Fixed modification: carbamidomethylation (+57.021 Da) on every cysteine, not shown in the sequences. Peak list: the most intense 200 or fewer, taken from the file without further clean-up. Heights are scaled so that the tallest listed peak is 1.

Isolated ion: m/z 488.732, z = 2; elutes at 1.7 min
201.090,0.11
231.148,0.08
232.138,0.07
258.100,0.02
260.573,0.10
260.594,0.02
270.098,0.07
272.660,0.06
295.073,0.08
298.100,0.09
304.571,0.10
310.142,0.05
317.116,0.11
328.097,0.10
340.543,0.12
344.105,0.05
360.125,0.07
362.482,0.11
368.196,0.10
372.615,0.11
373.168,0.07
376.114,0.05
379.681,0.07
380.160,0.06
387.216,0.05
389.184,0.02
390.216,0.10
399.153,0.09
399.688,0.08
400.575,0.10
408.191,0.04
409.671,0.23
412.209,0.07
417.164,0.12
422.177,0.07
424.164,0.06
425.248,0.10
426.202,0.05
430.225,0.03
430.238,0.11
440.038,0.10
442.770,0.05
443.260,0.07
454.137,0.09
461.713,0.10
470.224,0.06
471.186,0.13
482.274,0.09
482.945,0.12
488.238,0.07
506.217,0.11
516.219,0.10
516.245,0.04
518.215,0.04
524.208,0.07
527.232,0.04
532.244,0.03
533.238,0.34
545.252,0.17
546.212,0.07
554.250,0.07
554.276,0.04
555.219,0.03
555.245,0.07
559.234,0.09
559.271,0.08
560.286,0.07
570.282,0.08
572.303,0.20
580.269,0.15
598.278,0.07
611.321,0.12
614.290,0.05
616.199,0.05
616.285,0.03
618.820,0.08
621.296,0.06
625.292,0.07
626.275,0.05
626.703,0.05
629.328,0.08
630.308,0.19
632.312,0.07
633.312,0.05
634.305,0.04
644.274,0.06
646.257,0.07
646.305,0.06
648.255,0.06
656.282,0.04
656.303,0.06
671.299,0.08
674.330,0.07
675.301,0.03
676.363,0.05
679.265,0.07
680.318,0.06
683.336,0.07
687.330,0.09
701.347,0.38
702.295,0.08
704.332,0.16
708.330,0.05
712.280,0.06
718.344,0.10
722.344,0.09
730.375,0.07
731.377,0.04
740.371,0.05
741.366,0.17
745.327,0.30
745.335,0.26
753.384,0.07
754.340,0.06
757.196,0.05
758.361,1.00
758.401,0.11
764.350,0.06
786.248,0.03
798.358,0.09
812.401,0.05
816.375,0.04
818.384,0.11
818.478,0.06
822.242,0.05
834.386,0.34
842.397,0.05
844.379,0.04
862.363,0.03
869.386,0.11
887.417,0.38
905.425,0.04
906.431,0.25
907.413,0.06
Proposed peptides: {"AAAKTEEGEA": "99%"}
Calculated mass: 975.4509 Da | Explained intensity: 27% | Bond coverage: 7 of 9 | Source protein: Large ribosomal subunit protein bL21 (rplU, Q9ABB2) | Protein's organism: Caulobacter vibrioides
What each peak is: 834.386 y8; 905.425 y9; 443.260 b5; 572.303 b6; 701.347 b7; 758.361 b8; 379.681 b8^2; 887.417 b9; 201.090 y2-18; 745.335 y7-18; 373.168 y7-18^2; 816.375 y8-18; 425.248 b5-18; 683.336 b7-18; 869.386 b9-18; 730.375 a8; 417.164 int(TEEG); 430.225 int(AKTE); 731.377 a8 isotope

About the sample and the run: Material from Caulobacter vibrioides NA1000 was analysed. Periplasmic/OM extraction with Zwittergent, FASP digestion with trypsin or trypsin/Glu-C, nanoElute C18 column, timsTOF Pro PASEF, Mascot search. Recorded for this sample: strain: NA1000; medium: PYE. The proteins were cleaved with trypsin. The mass spectrometer was timsTOF Pro.